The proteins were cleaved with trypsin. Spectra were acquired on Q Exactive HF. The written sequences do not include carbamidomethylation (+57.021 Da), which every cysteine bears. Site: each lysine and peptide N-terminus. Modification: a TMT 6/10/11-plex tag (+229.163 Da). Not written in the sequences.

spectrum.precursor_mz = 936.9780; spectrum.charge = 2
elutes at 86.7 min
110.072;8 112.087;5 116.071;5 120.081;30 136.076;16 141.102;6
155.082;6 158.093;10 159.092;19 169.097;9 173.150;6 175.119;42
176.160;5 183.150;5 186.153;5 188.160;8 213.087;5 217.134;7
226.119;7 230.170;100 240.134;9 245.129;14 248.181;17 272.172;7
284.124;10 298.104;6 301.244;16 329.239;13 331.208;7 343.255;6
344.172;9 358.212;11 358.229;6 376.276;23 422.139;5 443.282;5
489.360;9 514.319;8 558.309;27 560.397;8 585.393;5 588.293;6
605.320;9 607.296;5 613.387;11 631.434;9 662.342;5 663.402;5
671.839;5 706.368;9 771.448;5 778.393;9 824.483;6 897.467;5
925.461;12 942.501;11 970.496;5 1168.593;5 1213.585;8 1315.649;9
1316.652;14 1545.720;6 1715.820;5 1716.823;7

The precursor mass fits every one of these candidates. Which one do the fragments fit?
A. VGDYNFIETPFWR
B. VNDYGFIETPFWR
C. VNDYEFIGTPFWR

The peptide is VNDYGFIETPFWR (B). How many b and y ions match? 6 for A, 9 for B and 7 for C.

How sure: near certain
Interpreted peaks:
  230.170 tag ion
  175.119 y(1)+
  120.081 imm F
  558.309 b(3)+
  159.092 imm W
  136.076 imm Y
  301.244 a(1)+
  1316.652 y(10)+ isotope
  329.239 b(1)+
  925.461 b(6)+
  158.093 y(1)-NH3+
  706.368 y(5)+
  1315.649 y(10)+
  344.172 y(2)-NH3+
  778.393 b(5)+
  605.320 y(4)+
  588.293 y(4)-NH3+
  443.282 b(2)+
  897.467 a(6)+
  112.087 imm R-NH3